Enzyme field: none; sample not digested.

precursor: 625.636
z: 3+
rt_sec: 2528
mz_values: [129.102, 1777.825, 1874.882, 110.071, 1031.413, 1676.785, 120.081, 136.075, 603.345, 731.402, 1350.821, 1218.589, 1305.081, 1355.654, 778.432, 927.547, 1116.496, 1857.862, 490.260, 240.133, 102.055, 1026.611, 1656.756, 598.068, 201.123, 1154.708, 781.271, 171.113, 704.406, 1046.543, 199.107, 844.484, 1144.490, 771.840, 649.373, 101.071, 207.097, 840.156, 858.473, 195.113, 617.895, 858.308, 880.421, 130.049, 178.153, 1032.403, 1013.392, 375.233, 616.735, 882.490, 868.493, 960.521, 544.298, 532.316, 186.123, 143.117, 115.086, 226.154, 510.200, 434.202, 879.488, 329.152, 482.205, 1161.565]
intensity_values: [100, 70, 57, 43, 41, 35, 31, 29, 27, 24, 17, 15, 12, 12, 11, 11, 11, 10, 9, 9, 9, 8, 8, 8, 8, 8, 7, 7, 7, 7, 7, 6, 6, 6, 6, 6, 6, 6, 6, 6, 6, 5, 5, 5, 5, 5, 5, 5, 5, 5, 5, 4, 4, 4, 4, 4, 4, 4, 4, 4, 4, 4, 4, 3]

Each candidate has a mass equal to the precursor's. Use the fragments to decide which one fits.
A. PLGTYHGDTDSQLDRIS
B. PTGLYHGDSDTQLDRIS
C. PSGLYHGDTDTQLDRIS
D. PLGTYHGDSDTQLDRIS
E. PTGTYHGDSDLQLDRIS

Answer: E (PTGTYHGDSDLQLDRIS). Per candidate, the matched b and y ions number 7 for A, 9 for B, 7 for C, 7 for D and 16 for E.

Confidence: near certain
Peak identities: Imm-Q 101.07; Imm-H 110.07; Imm-Y 136.08; a2 171.11; b2 199.11; y2-H2O 201.12; b6++ 329.15; y3 375.23; y4 490.26; y5 603.35; y6 731.40; y7 844.48; y16-H2O++ 880.42; b10-H2O 1013.39; b10 1031.41; y9 1046.54; a11 1116.50; b11 1144.49; y10 1161.57; y11 1218.59; y12 1355.65; b15 1656.76; y15 1676.79; y16 1777.83; precursor 1874.88